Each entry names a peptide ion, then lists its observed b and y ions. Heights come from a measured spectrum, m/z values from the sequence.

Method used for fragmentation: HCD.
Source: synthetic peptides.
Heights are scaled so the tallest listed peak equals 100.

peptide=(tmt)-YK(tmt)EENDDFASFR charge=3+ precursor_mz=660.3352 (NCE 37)
175.119 30 y1
322.187 5 y2
375.749 5 b2++
393.234 8 b1
409.219 5 y3
440.271 11 b3++
480.257 6 y4
504.792 12 b4++
561.813 6 b5++
619.327 29 b6++
627.325 56 y5
676.840 100 b7++
742.352 28 y6
750.375 25 b8++
785.893 18 b9++
793.886 9 y11++
829.409 8 b10++
857.379 5 y7
902.943 13 b11++
971.422 9 y8
1100.464 7 y9
1229.507 6 y10

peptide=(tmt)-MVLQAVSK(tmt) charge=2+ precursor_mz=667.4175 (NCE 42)
361.211 100 b1
376.276 22 y1
460.279 62 b2
463.308 39 y2
562.376 17 y3
573.363 28 b3
633.413 17 y4
701.422 26 b4
761.472 9 y5
772.459 17 b5
871.527 6 b6
874.556 8 y6
958.559 1 b7
973.624 4 y7

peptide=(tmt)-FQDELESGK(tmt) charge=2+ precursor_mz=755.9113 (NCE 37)
376.276 30 y1
377.239 65 b1
433.297 39 y2
505.297 32 b2
520.329 74 y3
620.324 100 b3
649.372 35 y4
749.367 51 b4
762.456 25 y5
862.451 23 b5
891.498 33 y6
991.493 30 b6
1006.525 17 y7
1078.525 9 b7
1134.584 15 y8
1135.547 8 b8

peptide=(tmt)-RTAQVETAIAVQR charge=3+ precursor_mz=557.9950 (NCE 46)
175.119 100 y1
193.639 2 b1++
244.163 3 b2++
279.682 5 b3++
303.178 7 y2
343.711 23 b4++
386.271 3 b1
393.245 7 b5++
402.246 8 y3
457.766 23 b6++
473.283 27 y4
508.290 27 b7++
543.809 30 b8++
557.814 3 y10++
586.367 15 y5
600.351 5 b9++
657.404 15 y6
686.415 10 b4
758.452 17 y7
887.495 10 y8
914.526 5 b6
986.563 2 y9
1015.573 3 b7
1086.610 5 b8

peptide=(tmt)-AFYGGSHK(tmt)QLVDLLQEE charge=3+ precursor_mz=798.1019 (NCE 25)
148.060 17 y1
405.162 17 y3
774.440 33 b10++
823.975 50 b11++
881.488 83 b12++
938.030 67 b13++
994.572 100 b14++
1058.601 33 b15++

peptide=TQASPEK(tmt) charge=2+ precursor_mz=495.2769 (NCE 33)
230.114 78 b2
301.151 30 b3
345.205 4 y4++
376.276 16 y1
388.183 12 b4
505.318 6 y2
602.371 100 y3
689.403 36 y4
760.440 57 y5

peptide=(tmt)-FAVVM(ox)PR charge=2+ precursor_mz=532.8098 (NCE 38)
175.119 31 y1
272.172 42 y2
377.239 40 b1
419.207 1 y3
448.276 60 b2
518.276 3 y4
547.344 100 b3
617.344 1 y5
646.413 64 b4
688.381 5 y6
793.448 6 b5

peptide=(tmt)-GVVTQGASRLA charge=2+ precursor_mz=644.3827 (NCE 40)
203.139 24 y2
359.240 12 y3
446.272 13 y4
517.309 7 y5
543.317 78 b9++
574.331 31 y6
586.376 100 b4
599.859 9 b10++
702.389 21 y7
714.435 46 b5
771.456 45 b6
842.493 30 b7
902.505 3 y9
929.525 18 b8
1085.626 2 b9

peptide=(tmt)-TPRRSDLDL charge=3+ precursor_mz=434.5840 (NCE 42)
132.102 83 y1
247.129 33 y2
292.690 25 b3++
331.218 100 b1
370.740 25 b4++
414.256 33 b5++
428.271 8 b2
471.770 42 b6++
528.312 17 b7++
584.372 8 b3

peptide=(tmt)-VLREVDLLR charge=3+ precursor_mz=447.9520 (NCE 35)
175.119 39 y1
288.203 6 y2
299.716 11 b3++
329.239 16 b1
364.237 6 b4++
401.287 36 y3
413.771 3 b5++
442.323 10 b2
450.767 1 y7++
471.285 100 b6++
507.309 6 y8++
516.314 24 y4
527.827 23 b7++
584.369 10 b8++
615.382 11 y5
744.425 11 y6
900.526 1 y7
941.562 4 b6
1054.646 3 b7

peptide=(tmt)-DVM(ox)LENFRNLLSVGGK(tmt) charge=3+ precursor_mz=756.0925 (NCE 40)
345.197 100 b1
376.276 22 y1
433.297 22 y2
444.266 37 b2
490.319 88 y3
586.869 5 y9++
589.387 35 y4
591.301 15 b3
625.824 3 b8++
660.404 7 y10++
676.419 79 y5
682.845 1 b9++
704.385 8 b4
717.425 26 y11++
739.387 1 b10++
781.946 10 y12++
789.503 35 y6
795.929 1 b11++
833.428 9 b5
838.488 14 y13++
902.587 14 y7
946.001 1 b15++
947.471 8 b6
961.540 2 y15++
1016.630 18 y8
1094.539 2 b7
1890.995 7 b15

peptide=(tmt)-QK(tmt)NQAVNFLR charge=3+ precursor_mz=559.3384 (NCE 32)
120.081 11 imm. F
175.119 72 y1
288.203 4 y2
415.268 15 b3++
479.298 30 b4++
514.816 39 b5++
549.314 9 y4
564.351 44 b6++
621.372 100 b7++
648.383 13 y5
659.893 24 y9++
694.906 76 b8++
719.420 15 y6
751.448 44 b9++
847.478 7 y7
961.521 7 y8
1028.625 4 b5

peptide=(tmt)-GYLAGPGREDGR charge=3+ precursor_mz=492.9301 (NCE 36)
175.119 9 y1
232.140 100 y2
287.192 5 b1
347.167 7 y3
393.696 4 y7++
422.207 4 y8++
450.255 33 b2
457.726 3 y9++
476.210 7 y4
501.290 4 b8++
514.268 4 y10++
563.339 37 b3
565.811 3 b9++
595.799 3 y11++
623.325 67 b10++
634.376 17 b4
651.836 6 b11++
691.398 22 b5
843.407 1 y8
845.472 1 b7